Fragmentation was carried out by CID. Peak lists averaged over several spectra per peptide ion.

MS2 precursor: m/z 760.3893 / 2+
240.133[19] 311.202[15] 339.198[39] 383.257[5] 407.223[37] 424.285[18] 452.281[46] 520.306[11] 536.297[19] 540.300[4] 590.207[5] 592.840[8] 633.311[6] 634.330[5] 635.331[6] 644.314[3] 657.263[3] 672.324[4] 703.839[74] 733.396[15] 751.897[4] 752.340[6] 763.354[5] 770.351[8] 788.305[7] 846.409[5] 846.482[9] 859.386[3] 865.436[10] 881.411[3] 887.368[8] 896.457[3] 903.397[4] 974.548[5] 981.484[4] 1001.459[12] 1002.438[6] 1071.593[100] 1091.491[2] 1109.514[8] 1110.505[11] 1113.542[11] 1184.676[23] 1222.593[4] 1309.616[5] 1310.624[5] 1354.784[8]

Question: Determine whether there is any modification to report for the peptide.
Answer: No, none to report.

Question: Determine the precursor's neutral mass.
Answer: Result 1518.764 Da; calc: (m/z − 1.00728) × 2.

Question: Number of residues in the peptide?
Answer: The peptide has 13 residues.

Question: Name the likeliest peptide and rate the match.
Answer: IPSLEDDMVIPYK - very strong

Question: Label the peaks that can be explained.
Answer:
- 407.223: y3
- 520.306: y4
- 540.300: b5
- 657.263: internal-PSLEDD
- 703.839: y12++
- 733.396: y6-NH3
- 752.340: b7-H2O
- 770.351: b7
- 865.436: y7
- 1091.491: y9-H2O
- 1109.514: y9
- 1113.542: b10
- 1222.593: y10
- 1309.616: y11
- 1310.624: y11 13C